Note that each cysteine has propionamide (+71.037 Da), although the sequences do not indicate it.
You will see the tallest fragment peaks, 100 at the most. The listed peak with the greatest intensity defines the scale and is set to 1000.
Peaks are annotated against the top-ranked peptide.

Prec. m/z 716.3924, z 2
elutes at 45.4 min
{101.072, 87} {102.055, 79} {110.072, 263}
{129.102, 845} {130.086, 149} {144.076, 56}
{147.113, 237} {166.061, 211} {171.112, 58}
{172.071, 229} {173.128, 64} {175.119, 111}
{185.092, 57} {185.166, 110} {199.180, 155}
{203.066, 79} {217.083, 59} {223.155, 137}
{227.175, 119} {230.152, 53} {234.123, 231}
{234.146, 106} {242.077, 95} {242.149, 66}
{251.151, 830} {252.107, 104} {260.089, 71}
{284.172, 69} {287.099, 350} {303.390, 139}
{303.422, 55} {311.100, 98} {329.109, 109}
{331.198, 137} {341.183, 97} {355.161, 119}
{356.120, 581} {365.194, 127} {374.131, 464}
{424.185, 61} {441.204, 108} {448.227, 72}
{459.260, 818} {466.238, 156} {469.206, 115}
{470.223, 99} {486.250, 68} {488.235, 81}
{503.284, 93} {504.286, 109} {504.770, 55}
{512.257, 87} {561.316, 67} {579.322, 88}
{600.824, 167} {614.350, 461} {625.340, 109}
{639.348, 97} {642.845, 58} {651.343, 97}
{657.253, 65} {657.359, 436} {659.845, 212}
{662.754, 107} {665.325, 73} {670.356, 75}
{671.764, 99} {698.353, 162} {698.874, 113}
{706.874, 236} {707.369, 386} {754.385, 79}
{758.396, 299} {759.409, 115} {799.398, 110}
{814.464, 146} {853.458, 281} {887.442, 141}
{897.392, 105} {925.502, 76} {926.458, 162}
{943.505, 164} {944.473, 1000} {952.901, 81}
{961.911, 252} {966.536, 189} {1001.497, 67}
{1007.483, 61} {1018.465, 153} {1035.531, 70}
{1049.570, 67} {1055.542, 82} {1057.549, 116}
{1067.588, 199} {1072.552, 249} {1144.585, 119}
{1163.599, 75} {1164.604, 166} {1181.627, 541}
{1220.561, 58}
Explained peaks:
147.113  y1
284.172  y2
512.257  y4
625.340  y5
754.385  y6
853.458  y7
966.536  y8
1067.588  y9
1181.627  y10
659.845  y11^2
251.151  b2
365.194  b3
466.238  b4
579.322  b5
129.102  y1-18
130.086  y1-17
1049.570  y9-18
1164.604  y10-17
448.227  b4-18
561.316  b5-18
223.155  a2
102.055  E immonium
110.072  H immonium
Rank 1: LHNTIVEINNHK
Probability correct: 99%
Chemical formula: C62H102N20O19; Theoretical neutral mass: 1430.7630 Da; Explained intensity: 29%; Bonds covered: 10 of 11; Species: Homo sapiens; Measured neutral mass: 1430.770 Da

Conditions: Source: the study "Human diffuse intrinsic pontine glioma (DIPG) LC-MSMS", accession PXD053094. Source species: Homo sapiens. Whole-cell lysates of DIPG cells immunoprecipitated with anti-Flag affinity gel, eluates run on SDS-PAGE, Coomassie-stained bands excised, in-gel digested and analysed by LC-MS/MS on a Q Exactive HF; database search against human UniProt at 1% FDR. Sample conditions: material: anti-Flag immunoprecipitate from whole-cell lysate; extract: Flag affinity pull-down, SDS-PAGE gel bands. The protease here was trypsin. The peptide ions were fragmented by HCD; the mass spectrometer was Q Exactive HF.